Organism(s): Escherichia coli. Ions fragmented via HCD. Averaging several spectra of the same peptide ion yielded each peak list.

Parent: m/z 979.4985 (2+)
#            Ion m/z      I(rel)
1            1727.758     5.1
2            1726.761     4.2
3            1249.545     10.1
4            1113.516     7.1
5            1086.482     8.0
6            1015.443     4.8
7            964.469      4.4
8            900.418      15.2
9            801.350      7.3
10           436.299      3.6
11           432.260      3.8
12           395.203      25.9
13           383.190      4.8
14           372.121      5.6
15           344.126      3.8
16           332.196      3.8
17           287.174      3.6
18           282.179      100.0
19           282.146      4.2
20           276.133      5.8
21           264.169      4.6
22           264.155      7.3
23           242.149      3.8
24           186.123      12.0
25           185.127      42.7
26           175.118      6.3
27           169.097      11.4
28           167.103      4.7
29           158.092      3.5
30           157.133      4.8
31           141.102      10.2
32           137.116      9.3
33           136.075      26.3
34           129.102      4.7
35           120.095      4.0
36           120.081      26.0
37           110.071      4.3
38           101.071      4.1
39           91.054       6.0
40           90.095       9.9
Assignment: LAFAGLK(+8.01)YADVGSFDYGR (99%)
Modifications: a heavy SILAC label on K7
Molecular formula: C85[13C]6H132N20[15N]2O26
Theoretical neutral mass: 1956.9825 Da
Bonds covered: 9 of 17
From protein: Outer membrane porin F (ompF, P02931)
Peak annotations: Imm-F = 120.081 | Imm-Y = 136.075 | a2 = 157.133 | y1-NH3 = 158.092 | y1 = 175.118 | b2 = 185.127 | AGL internal = 242.149 | FAG internal = 276.133 | b3 = 332.196 | y3 = 395.203 | y7 = 801.350 | y8 = 900.418 | y9 = 1015.443 | y10 = 1086.482 | y11 = 1249.545